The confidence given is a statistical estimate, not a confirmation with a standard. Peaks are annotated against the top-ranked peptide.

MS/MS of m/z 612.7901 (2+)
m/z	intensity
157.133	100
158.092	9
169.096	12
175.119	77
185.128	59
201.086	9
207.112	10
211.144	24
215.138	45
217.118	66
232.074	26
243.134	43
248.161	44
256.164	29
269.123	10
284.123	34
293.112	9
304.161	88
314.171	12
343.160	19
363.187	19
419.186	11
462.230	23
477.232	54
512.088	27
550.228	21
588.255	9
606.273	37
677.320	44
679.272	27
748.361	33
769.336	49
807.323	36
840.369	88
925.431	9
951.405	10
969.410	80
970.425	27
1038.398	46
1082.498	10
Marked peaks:
| m/z | ion |
|---|---|
| 248.16 | y2+ |
| 363.19 | y3+ |
| 477.23 | y4+ |
| 606.27 | y5+ |
| 769.34 | y6+ |
| 840.37 | y7+ |
| 969.41 | y8+ |
| 1082.50 | y9+ |
| 256.16 | b3+ |
| 748.36 | b7+ |
| 588.26 | y5-H2O+ |
| 951.41 | y8-H2O+ |
| 314.17 | AIE internal |
Peptide: AAIEAYENDTK, very strong
Share of listed intensity explained: 34%
Source protein: X-Pro dipeptidyl-peptidase family protein (SPO2994, Q5LP56)
Location: 641-651
Organism: Ruegeria pomeroyi
Neutral mass: 1223.566 Da

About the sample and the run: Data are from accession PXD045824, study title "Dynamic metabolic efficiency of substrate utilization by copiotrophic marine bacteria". Species listed for the study: Alteromonas macleodii and Ruegeria pomeroyi DSS-3. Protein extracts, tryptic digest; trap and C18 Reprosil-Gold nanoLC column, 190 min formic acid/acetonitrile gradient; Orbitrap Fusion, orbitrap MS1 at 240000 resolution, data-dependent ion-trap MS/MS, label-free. Cleaved with trypsin. Which instrument? Orbitrap Fusion.